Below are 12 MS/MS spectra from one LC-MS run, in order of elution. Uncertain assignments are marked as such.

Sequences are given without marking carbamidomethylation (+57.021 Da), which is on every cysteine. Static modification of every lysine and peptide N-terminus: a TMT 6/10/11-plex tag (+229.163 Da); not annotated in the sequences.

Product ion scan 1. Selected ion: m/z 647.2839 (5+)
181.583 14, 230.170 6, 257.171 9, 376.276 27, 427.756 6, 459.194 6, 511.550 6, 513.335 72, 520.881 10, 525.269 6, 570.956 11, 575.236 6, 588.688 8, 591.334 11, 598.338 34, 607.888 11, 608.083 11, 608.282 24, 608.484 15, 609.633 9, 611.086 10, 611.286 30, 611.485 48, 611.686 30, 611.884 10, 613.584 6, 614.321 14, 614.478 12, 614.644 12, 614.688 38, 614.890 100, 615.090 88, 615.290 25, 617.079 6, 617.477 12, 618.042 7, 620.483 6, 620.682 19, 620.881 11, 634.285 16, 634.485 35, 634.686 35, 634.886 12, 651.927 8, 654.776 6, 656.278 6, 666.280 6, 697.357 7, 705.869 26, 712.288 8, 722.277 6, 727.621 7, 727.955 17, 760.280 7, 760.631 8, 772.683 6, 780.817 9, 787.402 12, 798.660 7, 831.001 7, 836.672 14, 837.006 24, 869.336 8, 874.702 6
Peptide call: M[+15.9949]CEHNGHQS[+79.9663]DHYNDNNVNNIHK as its M+1 isotope
Reliability: 99%
Bond coverage: 11 of 21; Species: Plasmodium falciparum
Ions assigned: [(513.34, "y_2"), (634.69, "p-64^5 iso2"), (634.49, "p-64^5 iso1"), (376.28, "y_1"), (705.87, "y_10^2"), (634.29, "p-64^5"), (787.40, "y_11^2"), (634.89, "p-64^5 iso3"), (570.96, "y_12^3"), (591.33, "y_8^2"), (780.82, "b_11-98^2"), (257.17, "y_2^2"), (712.29, "b_10-98^2"), (869.34, "b_19^3"), (697.36, "y_10-17^2"), (760.28, "b_16^3"), (666.28, "b_3"), (525.27, "y_11^3"), (427.76, "y_5^2"), (654.78, "b_9-98^2"), (459.19, "b_5^2"), (230.17, "whole tag")]

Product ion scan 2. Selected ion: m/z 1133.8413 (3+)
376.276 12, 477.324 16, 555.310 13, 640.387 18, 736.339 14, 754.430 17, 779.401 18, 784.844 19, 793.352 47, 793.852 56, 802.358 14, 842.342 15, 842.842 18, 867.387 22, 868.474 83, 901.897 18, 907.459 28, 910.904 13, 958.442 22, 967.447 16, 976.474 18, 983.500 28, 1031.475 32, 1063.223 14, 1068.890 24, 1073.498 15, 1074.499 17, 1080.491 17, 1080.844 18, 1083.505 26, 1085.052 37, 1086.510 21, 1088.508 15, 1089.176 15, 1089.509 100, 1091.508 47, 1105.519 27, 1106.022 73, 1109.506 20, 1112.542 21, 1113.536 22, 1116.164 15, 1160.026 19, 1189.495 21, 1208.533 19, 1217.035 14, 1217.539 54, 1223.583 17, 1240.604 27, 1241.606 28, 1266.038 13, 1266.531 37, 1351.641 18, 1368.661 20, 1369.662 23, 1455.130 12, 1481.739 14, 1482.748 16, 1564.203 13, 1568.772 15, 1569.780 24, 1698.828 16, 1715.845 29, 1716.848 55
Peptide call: STHSHQS[+79.9663]DHQNDFSLQQEDNNYTK as its M+1 isotope
Reliability: 95%
Bond coverage: 16 of 23; Species: Plasmodium falciparum
Ions assigned: [(868.47, "y_5"), (1106.02, "y_16^2 iso1"), (793.85, "b_12-98^2 iso1"), (1716.85, "y_12 iso1"), (1217.54, "b_19-98^2 iso1"), (1091.51, "b_8-98"), (793.35, "b_12-98^2"), (1715.85, "y_12"), (1241.61, "y_8 iso1"), (907.46, "b_6"), (983.50, "y_6"), (1105.52, "y_16^2"), (1240.60, "y_8"), (1569.78, "y_11 iso1"), (1369.66, "y_9 iso1"), (1113.54, "y_7 iso1"), (1112.54, "y_7"), (1189.50, "b_8"), (1368.66, "y_9"), (842.84, "b_12^2 iso1"), (779.40, "b_5"), (1351.64, "y_9-17"), (976.47, "b_7-98"), (640.39, "y_3"), (754.43, "y_4"), (1223.58, "y_8-17"), (1698.83, "y_12-17"), (477.32, "y_2"), (1482.75, "y_10 iso1"), (1568.77, "y_11"), (842.34, "b_12^2"), (1217.04, "b_19-98^2"), (1481.74, "y_10"), (555.31, "b_3"), (376.28, "y_1")]

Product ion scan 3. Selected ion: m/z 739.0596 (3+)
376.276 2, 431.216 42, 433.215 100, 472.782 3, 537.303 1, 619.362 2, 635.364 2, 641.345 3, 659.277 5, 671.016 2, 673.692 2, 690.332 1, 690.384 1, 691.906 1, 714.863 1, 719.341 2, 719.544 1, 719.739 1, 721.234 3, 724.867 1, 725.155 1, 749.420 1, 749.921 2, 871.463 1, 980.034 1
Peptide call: NQKDEIT[+79.9663]IDQDK as its M+1 isotope
Reliability: 90%
Bond coverage: 4 of 11; Species: Plasmodium falciparum
Ions assigned: [(472.78, "b_4^2"), (749.92, "b_9-98^2 iso1"), (376.28, "y_1"), (619.36, "y_3"), (635.36, "b_7-98^2"), (749.42, "b_9-98^2"), (691.91, "b_8-98^2"), (537.30, "b_5^2")]

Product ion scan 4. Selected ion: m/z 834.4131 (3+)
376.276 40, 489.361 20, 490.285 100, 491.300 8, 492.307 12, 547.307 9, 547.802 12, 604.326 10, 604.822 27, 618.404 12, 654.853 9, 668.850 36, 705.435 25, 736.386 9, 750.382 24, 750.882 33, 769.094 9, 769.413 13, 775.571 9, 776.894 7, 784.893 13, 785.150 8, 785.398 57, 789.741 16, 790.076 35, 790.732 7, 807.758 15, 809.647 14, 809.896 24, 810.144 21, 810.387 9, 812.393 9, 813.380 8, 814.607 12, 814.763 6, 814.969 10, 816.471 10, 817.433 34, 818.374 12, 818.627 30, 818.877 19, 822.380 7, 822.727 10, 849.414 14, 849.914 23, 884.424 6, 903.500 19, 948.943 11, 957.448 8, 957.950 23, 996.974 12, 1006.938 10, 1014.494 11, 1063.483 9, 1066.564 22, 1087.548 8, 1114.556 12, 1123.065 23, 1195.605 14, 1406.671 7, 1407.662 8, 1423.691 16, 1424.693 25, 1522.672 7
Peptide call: NKYDNNEYS[+79.9663]ESEIK as its M+1 isotope
Reliability: 99%
Bond coverage: 9 of 13; Species: Plasmodium falciparum
Ions assigned: [(490.29, "b_4^2"), (785.40, "b_9-98^2 iso1"), (376.28, "y_1"), (668.85, "b_7^2"), (750.88, "b_8^2 iso1"), (604.82, "b_6^2 iso1"), (705.44, "y_4"), (1424.69, "y_10-98 iso1"), (750.38, "b_8^2"), (957.95, "b_12-98^2 iso1"), (849.91, "b_10-98^2 iso1"), (1066.56, "y_7-98"), (489.36, "y_2"), (903.50, "y_6-98"), (1423.69, "y_10-98"), (849.41, "b_10-98^2"), (1195.61, "y_8-98"), (784.89, "b_9-98^2"), (618.40, "y_3"), (604.33, "b_6^2"), (816.47, "y_5-18"), (547.31, "b_5^2"), (957.45, "b_12-98^2")]

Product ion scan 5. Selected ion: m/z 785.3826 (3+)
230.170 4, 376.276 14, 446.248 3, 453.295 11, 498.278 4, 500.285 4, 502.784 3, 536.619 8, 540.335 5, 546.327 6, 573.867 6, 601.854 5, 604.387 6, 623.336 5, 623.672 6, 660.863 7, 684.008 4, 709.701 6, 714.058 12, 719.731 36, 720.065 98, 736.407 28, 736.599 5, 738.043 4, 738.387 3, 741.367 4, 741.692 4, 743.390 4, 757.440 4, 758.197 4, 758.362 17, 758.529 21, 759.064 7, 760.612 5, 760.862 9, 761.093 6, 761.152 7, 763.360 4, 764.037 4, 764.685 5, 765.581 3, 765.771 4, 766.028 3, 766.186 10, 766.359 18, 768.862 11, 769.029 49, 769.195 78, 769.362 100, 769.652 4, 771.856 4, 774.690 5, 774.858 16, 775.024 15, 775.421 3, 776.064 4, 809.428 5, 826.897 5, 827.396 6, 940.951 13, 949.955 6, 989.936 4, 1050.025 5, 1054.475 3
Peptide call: LNT[+79.9663]S[+79.9663]LDNDADKGDK as its M+1 isotope
Reliability: 70%
Competing matches: CHACVGGT[+79.9663]VVREDIDK (confidence 5%); something else (confidence 25%)
More than one peptide fits the precursor and some of the fragments.
Ions assigned (first sequence): [(376.28, "y_1"), (453.30, "y_4^2"), (660.86, "y_8^2"), (546.33, "y_6^2"), (540.34, "b_3-98"), (809.43, "y_11-98^2"), (230.17, "whole tag")]

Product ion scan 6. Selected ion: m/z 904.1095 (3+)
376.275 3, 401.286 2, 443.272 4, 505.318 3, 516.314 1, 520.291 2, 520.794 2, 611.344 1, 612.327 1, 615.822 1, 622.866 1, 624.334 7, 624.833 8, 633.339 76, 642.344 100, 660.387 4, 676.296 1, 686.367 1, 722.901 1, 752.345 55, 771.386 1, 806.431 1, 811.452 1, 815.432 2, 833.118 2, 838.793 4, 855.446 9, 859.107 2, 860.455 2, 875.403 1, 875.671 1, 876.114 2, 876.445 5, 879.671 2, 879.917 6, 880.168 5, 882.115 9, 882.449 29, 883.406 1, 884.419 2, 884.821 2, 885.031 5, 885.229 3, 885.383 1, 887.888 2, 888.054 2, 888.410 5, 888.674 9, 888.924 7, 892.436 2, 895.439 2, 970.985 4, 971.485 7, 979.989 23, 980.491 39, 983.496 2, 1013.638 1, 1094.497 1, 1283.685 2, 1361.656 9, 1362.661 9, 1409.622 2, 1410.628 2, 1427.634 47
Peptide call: LKDSNIDT[+79.9663]DADGDYNASK as its M+1 isotope
Reliability: 30%
Competing matches: LKDSN[+0.9840]IDT[+79.9663]DADGDYNASK (confidence 10%); something else (confidence 60%)
The 1 Da shift has two readings: isotope or deamidation.
Ions assigned (first sequence): [(443.27, "b_4-17^2"), (376.28, "y_1"), (983.50, "y_7"), (892.44, "b_12^2"), (811.45, "y_5"), (622.87, "b_7^2")]

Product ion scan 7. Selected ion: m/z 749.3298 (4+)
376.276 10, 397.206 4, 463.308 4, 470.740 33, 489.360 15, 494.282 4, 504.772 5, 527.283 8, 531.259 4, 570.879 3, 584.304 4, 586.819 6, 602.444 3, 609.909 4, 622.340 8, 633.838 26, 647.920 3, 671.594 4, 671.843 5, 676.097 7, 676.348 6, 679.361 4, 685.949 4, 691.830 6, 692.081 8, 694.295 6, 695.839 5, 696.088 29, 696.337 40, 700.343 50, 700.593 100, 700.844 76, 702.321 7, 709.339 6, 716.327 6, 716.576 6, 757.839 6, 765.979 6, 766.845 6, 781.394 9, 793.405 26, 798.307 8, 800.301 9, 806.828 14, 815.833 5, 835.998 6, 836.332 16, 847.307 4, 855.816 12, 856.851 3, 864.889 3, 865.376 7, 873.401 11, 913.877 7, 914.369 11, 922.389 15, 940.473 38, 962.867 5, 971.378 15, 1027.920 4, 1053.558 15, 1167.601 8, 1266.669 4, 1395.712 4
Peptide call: TYQGNFLNVENNNS[+79.9663]S[+79.9663]RHS[+79.9663]SK
Reliability: 75%
Competing matches: something else (confidence 25%)
Ions assigned: [(940.47, "b_6"), (793.41, "b_5"), (1053.56, "b_7"), (971.38, "y_13^2"), (922.39, "y_13-98^2"), (855.82, "y_11-18^2"), (376.28, "y_1"), (800.30, "y_10^2"), (1167.60, "b_8"), (622.34, "b_3"), (694.30, "y_9-98^2"), (962.87, "y_13-17^2"), (815.83, "y_11-98^2"), (463.31, "y_2"), (494.28, "b_2"), (1266.67, "b_9"), (1027.92, "y_14^2"), (679.36, "b_4"), (1395.71, "b_10"), (609.91, "y_12^3"), (647.92, "y_13^3")]

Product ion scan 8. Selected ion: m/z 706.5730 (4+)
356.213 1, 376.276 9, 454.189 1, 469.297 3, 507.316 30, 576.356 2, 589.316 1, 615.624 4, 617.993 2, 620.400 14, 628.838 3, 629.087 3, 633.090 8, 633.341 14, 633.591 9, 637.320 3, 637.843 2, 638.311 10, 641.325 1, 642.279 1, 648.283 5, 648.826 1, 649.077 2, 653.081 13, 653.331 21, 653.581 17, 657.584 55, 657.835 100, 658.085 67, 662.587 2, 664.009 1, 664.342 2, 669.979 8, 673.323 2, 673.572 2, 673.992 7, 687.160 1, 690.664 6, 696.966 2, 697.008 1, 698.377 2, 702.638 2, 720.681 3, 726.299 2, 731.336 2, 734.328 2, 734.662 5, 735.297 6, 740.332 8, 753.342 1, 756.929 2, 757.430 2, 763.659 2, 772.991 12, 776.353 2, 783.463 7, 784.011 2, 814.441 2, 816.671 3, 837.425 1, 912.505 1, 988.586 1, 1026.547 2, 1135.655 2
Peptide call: GS[+79.9663]IAS[+79.9663]S[+79.9663]SHDKENEYIMK
Reliability: 40%
Competing matches: GS[+79.9663]IAS[+79.9663]SS[+79.9663]HDKENEYIMK (confidence 30%); GS[+79.9663]IASS[+79.9663]S[+79.9663]HDKENEYIMK (confidence 30%)
The site of the modification is ambiguous.
Species: Plasmodium falciparum
Ions assigned (first sequence): [(507.32, "y_2"), (620.40, "y_3"), (772.99, "b_15^3"), (638.31, "b_4"), (376.28, "y_1"), (783.46, "y_4"), (735.30, "b_14^3"), (469.30, "b_3-98"), (816.67, "b_16^3"), (757.43, "y_8^2 iso1"), (756.93, "y_8^2"), (814.44, "y_9^2"), (1026.55, "y_6"), (617.99, "y_11^3"), (912.51, "y_5"), (356.21, "b_2-98"), (454.19, "b_2")]

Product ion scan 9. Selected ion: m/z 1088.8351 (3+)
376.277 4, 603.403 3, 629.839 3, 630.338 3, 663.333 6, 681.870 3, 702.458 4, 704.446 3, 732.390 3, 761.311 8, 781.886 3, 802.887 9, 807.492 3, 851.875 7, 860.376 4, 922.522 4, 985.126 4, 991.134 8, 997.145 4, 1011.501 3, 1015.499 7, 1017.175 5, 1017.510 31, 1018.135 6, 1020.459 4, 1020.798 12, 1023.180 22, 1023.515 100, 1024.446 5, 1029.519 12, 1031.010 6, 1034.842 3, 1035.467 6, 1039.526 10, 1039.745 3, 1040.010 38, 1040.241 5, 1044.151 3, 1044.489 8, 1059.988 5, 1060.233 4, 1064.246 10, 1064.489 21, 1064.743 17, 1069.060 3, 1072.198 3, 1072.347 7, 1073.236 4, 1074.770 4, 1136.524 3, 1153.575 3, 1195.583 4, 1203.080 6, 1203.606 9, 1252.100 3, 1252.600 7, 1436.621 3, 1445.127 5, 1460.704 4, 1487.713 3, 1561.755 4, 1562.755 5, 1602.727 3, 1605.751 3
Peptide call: KDETAAS[+79.9663]DCADTPNILYVGPHQS[+79.9663]R as its M+1 isotope
Reliability: 50%
Competing matches: KDET[+79.9663]AASDCADTPNILYVGPHQS[+79.9663]R as its M+1 isotope (confidence 40%)
The site of the modification is ambiguous.
Species: Plasmodium falciparum
Ions assigned (first sequence): [(1064.49, "b_15^2"), (802.89, "b_11-98^2"), (761.31, "y_6"), (851.88, "b_11^2"), (1015.50, "b_15-98^2"), (1252.60, "b_18^2 iso1"), (663.33, "y_6-98"), (1562.76, "y_13 iso1"), (1460.70, "y_12"), (860.38, "y_7"), (1561.76, "y_13"), (702.46, "b_2"), (1136.52, "y_9"), (630.34, "b_8-98^2 iso1"), (629.84, "b_8-98^2"), (732.39, "y_13-98^2"), (1252.10, "b_18^2"), (1153.58, "b_17-98^2"), (681.87, "y_12-98^2")]

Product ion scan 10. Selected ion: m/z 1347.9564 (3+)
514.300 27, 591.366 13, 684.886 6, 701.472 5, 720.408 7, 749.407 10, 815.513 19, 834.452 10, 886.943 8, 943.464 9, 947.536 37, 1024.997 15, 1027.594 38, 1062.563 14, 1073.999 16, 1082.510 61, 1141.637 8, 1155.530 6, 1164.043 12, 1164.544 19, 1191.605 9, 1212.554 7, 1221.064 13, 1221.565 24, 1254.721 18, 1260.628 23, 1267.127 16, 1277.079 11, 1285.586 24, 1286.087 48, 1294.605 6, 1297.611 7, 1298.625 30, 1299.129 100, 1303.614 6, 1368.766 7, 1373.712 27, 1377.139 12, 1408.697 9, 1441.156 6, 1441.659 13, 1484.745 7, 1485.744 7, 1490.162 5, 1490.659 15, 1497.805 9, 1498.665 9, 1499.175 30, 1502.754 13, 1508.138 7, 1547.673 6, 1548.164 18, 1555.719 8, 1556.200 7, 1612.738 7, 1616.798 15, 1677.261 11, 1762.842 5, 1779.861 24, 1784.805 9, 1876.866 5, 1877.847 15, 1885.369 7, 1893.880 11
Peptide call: KNNPDNINECNNYDYNEIS[+79.9663]EDLNESQK as its M+1 isotope
Reliability: 99%
Bond coverage: 19 of 26; Species: Plasmodium falciparum
Ions assigned: [(1082.51, "b_14^2"), (1286.09, "b_17^2 iso1"), (1027.59, "b_5"), (947.54, "y_6"), (1499.18, "b_21-98^2 iso1"), (514.30, "b_5^2"), (1373.71, "y_10-98"), (1285.59, "b_17^2"), (1779.86, "y_13-98"), (1221.57, "b_16^2 iso1"), (1260.63, "y_9-98"), (815.51, "b_3"), (1164.54, "b_15^2 iso1"), (1548.16, "b_21^2 iso1"), (1254.72, "b_7"), (1074.00, "b_14-17^2"), (1877.85, "y_13"), (1616.80, "y_12-98"), (1025.00, "b_13^2"), (1062.56, "y_7"), (1441.66, "b_20-98^2 iso1"), (1221.06, "b_16^2"), (591.37, "y_3"), (1502.75, "y_11-98"), (1164.04, "b_15^2"), (1277.08, "b_17-17^2"), (834.45, "y_5"), (749.41, "b_9^2"), (943.46, "b_12^2"), (1498.67, "b_21-98^2"), (1191.61, "y_8"), (1497.81, "b_9"), (1141.64, "b_6"), (1368.77, "b_8"), (720.41, "y_4"), (1212.55, "b_16-17^2"), (1547.67, "b_21^2"), (1441.16, "b_20-98^2"), (1155.53, "b_15-17^2"), (684.89, "b_8^2"), (701.47, "b_2")]

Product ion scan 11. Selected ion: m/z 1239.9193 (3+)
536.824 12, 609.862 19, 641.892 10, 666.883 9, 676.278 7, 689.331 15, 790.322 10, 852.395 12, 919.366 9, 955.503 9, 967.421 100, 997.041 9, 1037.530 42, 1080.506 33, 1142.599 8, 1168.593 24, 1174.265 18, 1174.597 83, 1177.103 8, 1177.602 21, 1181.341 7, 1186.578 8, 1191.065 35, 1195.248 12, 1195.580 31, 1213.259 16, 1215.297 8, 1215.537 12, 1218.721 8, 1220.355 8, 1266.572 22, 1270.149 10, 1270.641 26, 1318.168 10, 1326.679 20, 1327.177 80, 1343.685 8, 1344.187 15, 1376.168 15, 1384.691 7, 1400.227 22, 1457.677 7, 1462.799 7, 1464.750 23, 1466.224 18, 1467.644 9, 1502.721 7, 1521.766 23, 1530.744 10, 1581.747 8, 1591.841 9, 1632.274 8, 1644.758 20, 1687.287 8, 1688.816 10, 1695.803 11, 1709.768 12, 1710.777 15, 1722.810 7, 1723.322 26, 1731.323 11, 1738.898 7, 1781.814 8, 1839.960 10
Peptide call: SNEEYDIGESNIEATFEENNYLNKLS[+79.9663]R as its M+1 isotope
Reliability: 90%
Bond coverage: 8 of 26; Species: Plasmodium falciparum
Ions assigned: [(967.42, "b_6"), (1327.18, "y_21-98^2 iso1"), (1080.51, "b_7"), (1266.57, "b_9"), (1177.60, "y_18-98^2 iso1"), (1326.68, "y_21-98^2"), (609.86, "y_8-98^2"), (689.33, "b_4"), (1710.78, "b_13 iso1"), (1709.77, "b_13"), (852.40, "b_5"), (1688.82, "y_11"), (1467.64, "b_11"), (955.50, "y_14-98^2"), (666.88, "y_9-98^2"), (1218.72, "y_8-98"), (1177.10, "y_18-98^2")]

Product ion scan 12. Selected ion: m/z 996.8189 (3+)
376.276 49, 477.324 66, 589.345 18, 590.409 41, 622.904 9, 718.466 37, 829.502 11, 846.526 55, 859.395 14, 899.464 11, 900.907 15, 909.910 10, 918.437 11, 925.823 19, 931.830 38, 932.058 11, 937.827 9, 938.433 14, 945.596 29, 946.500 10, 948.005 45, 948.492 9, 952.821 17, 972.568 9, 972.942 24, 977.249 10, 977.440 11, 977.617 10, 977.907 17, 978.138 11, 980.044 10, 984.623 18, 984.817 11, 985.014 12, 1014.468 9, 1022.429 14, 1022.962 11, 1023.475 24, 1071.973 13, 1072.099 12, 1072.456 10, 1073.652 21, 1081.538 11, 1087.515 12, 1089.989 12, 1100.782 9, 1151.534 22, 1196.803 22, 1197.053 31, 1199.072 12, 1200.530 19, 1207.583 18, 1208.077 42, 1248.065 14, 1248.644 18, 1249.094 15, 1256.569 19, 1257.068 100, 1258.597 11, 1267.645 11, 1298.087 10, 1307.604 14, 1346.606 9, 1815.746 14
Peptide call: LETGT[+79.9663]QLT[+79.9663]LSTEAT[+79.9663]GAVQQITK
Reliability: 20%
Competing matches: LETGT[+79.9663]QLT[+79.9663]LS[+79.9663]TEATGAVQQITK (confidence 10%); LETGT[+79.9663]QLT[+79.9663]LST[+79.9663]EATGAVQQITK (confidence 10%); LET[+79.9663]GTQLT[+79.9663]LSTEAT[+79.9663]GAVQQITK (confidence 5%); something else (confidence 55%)
The site of the modification is ambiguous.
Ions assigned (first sequence): [(477.32, "y_2"), (846.53, "y_5"), (376.28, "y_1"), (590.41, "y_3"), (718.47, "y_4"), (945.60, "y_6"), (1073.65, "y_8"), (1248.64, "b_9-98"), (829.50, "y_5-17")]

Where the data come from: Species of origin: Plasmodium falciparum 3D7. Recorded for this sample: strain: 3D7 DiCre PP7-HA:loxP; material: schizonts (saponin-lysed parasite pellet); medium: RPMI 1640 with Albumax II in human erythrocytes; extract: SMOAC phosphopeptide enrichment, basic reversed-phase fractionation; tmt channels: vehicle (DMSO) vs rapamycin-induced PP7 disruption, 5 each; fraction: fraction 4. The digest was prepared with trypsin. Instrument: Orbitrap Eclipse, CID.